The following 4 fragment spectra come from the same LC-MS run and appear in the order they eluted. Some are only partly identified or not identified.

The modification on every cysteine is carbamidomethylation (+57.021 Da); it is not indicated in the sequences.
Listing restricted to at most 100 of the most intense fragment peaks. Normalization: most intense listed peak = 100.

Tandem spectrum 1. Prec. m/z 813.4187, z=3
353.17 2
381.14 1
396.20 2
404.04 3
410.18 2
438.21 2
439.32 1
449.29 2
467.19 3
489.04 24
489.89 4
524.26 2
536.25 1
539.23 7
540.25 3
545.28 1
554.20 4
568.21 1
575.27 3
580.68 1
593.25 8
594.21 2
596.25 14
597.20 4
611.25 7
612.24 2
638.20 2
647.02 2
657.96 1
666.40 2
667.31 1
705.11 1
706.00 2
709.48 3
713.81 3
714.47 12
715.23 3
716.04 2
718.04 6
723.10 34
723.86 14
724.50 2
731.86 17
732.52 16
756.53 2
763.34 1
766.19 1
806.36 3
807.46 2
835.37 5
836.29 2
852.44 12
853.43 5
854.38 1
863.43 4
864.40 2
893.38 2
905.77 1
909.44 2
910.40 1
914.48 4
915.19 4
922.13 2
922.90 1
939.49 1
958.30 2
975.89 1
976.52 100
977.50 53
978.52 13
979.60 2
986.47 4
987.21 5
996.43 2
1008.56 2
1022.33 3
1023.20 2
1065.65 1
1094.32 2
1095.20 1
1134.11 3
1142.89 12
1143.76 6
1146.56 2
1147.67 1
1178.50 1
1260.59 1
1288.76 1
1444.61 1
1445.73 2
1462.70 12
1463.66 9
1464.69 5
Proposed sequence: GPPGSAGSPGKDGLNGLP(+15.99)GPIGPP(+15.99)GPR (prob. 65%)
Neutral mass: 2437.234 Da
Ion assignments: 396.20 -> b5, 449.29 -> b6-H2O, 467.19 -> b6, 489.04 -> y10++, 524.26 -> b7, 539.23 -> y5, 540.25 -> y5 isotope, 593.25 -> b8-H2O, 594.21 -> b8-H2O isotope, 596.25 -> y6, 597.20 -> y6 isotope, 611.25 -> b8, 612.24 -> b8 isotope, 709.48 -> y7, 723.10 -> b17-H2O++, 731.86 -> b17++, 806.36 -> y8, 807.46 -> y8 isotope, 863.43 -> y9, 864.40 -> y9 isotope, 893.38 -> b11, 914.48 -> y19++, 976.52 -> y10, 977.50 -> y10 isotope, 986.47 -> y21++, 1094.32 -> y24++, 1142.89 -> y25++, 1462.70 -> b17, 1463.66 -> b17 isotope

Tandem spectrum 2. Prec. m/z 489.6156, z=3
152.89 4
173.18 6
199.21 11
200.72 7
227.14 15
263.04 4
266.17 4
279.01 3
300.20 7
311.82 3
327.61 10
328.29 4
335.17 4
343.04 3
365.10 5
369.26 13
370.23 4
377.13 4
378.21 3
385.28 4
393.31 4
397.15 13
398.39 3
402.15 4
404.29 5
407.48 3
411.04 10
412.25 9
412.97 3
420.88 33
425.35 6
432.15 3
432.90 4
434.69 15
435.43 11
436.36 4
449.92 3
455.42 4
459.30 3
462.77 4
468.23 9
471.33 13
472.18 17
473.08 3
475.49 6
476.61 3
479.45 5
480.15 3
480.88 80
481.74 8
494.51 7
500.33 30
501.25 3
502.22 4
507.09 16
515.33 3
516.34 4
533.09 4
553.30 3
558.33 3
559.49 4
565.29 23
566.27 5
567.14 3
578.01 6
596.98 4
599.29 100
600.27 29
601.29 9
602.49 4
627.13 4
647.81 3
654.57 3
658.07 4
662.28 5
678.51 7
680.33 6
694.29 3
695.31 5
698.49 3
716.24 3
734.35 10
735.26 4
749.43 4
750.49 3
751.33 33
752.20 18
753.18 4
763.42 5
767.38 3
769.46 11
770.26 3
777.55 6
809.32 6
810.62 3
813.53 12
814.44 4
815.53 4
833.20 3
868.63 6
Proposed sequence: K(+6.02)TVTAM(+15.99)DVVYALK(+6.02) (prob. 99%)
Elemental formula: C53[13C]12H111N15O20S
Explained intensity: 42%
Backbone bonds with an ion: 7 of 12
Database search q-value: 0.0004
Neutral mass: 1465.825 Da
Residues the ladder does not order: K1-V3, T4-A5, Y10-A11, L12-K13
Ion assignments: 266.17 -> y2, 327.61 -> b6++, 335.17 -> b3, 434.69 -> b8++, 480.88 -> y8++, 500.33 -> y4, 501.25 -> y4 isotope, 599.29 -> y5, 600.27 -> y5 isotope, 698.49 -> y6, 751.33 -> b7-H2O, 752.20 -> b7-H2O isotope, 769.46 -> b7, 813.53 -> y7, 814.44 -> y7 isotope

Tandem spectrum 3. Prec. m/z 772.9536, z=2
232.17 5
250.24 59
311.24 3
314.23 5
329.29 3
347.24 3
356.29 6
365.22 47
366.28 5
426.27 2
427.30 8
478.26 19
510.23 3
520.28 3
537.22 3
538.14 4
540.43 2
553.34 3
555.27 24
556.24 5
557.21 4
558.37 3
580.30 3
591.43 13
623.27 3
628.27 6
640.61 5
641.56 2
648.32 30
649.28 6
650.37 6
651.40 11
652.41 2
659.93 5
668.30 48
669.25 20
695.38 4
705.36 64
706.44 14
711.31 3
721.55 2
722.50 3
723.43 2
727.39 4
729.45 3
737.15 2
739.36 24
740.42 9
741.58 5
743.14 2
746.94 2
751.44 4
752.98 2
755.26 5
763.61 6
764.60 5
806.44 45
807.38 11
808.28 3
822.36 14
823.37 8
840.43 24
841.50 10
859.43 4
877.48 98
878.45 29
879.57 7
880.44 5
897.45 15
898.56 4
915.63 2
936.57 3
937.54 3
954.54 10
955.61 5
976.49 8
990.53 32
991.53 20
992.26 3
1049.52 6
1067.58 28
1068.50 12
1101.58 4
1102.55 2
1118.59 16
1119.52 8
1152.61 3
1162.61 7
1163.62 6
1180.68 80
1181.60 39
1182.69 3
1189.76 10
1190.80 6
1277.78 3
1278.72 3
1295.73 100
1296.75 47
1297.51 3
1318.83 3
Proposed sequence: LLEAQIATGGIIDPK(+6.02) (prob. 99%)
Elemental formula: C63[13C]6H119N17O22
Explained intensity: 87%
Backbone bonds with an ion: 11 of 14
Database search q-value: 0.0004
Protein match: Desmoplakin (Dsp, E9Q557)
Neutral mass: 1543.893 Da
Residues the ladder does not order: L1-E3, P14-K15
Ion assignments: 232.17 -> y2-H2O, 250.24 -> y2, 347.24 -> y3-H2O, 356.29 -> b3, 365.22 -> y3, 366.28 -> y3 isotope, 427.30 -> b4, 478.26 -> y4, 537.22 -> b5-H2O, 555.27 -> b5, 556.24 -> b5 isotope, 591.43 -> y5, 648.32 -> y6, 649.28 -> y6 isotope, 650.37 -> b6-H2O, 651.40 -> b6-NH3, 652.41 -> b6-NH3 isotope, 668.30 -> b6, 669.25 -> b6 isotope, 705.36 -> y7, 706.44 -> y7 isotope, 739.36 -> b7, 740.42 -> b7 isotope, 806.44 -> y8, 807.38 -> y8 isotope, 822.36 -> b8-H2O, 840.43 -> b8, 841.50 -> b8 isotope, 859.43 -> y9-H2O, 877.48 -> y9, 878.45 -> y9 isotope, 897.45 -> b9, 898.56 -> b9 isotope, 936.57 -> b10-H2O, 937.54 -> b10-NH3, 954.54 -> b10, 955.61 -> b10 isotope, 990.53 -> y10, 991.53 -> y10 isotope, 1049.52 -> b11-H2O, 1067.58 -> b11, 1068.50 -> b11 isotope, 1101.58 -> y11-NH3, 1102.55 -> y11-NH3 isotope, 1118.59 -> y11, 1119.52 -> y11 isotope, 1162.61 -> b12-H2O, 1180.68 -> b12, 1181.60 -> b12 isotope, 1189.76 -> y12, 1190.80 -> y12 isotope, 1278.72 -> b13-NH3, 1295.73 -> b13, 1296.75 -> b13 isotope

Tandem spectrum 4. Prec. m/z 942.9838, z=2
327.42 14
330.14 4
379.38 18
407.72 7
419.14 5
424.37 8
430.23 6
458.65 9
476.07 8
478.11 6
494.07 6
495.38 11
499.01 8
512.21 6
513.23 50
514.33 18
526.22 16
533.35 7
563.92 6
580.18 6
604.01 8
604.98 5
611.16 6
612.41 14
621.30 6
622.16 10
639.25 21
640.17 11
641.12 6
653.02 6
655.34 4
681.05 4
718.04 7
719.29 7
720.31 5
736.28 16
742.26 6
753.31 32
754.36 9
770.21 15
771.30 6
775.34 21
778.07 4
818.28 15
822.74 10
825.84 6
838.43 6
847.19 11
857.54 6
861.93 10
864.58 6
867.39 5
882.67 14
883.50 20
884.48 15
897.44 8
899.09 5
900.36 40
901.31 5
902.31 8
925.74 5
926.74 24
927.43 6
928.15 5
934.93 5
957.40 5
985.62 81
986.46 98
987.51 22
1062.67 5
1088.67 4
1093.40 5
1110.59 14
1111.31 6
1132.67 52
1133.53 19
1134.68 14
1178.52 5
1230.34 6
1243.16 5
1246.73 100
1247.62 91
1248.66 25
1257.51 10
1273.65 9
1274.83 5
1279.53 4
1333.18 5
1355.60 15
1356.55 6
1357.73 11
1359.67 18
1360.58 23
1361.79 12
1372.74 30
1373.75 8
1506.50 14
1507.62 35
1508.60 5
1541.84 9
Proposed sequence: YSQFINFPIYVWSSK(+6.02) (prob. 99%)
Elemental formula: C87[13C]6H127N19O23
Explained intensity: 50%
Backbone bonds with an ion: 8 of 14
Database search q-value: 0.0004
Protein match: Endoplasmin (Hsp90b1, P08113)
Neutral mass: 1883.953 Da
Residues the ladder does not order: S2-F4, P8-I9, W12-K15
Ion assignments: 513.23 -> y4, 514.33 -> y4 isotope, 526.22 -> b4, 612.41 -> y5, 621.30 -> b5-H2O, 622.16 -> b5-NH3, 639.25 -> b5, 640.17 -> b5 isotope, 736.28 -> b6-NH3, 753.31 -> b6, 754.36 -> b6 isotope, 775.34 -> y6, 861.93 -> y14++, 900.36 -> b7, 901.31 -> b7 isotope, 985.62 -> y8, 1110.59 -> b9, 1132.67 -> y9, 1133.53 -> y9 isotope, 1246.73 -> y10, 1247.62 -> y10 isotope, 1273.65 -> b10, 1274.83 -> b10 isotope, 1355.60 -> b11-NH3, 1356.55 -> b11-NH3 isotope, 1359.67 -> y11, 1372.74 -> b11, 1373.75 -> b11 isotope

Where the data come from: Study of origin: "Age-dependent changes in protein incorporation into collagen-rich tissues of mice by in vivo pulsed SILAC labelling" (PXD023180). This sample is of Mus musculus origin. Experimental condition: treatment: pulsed SILAC heavy lysine diet. Cleavage enzyme: trypsin. Fragmentation technique: CID. MS2 resolution: low (0.5 m/z tolerance).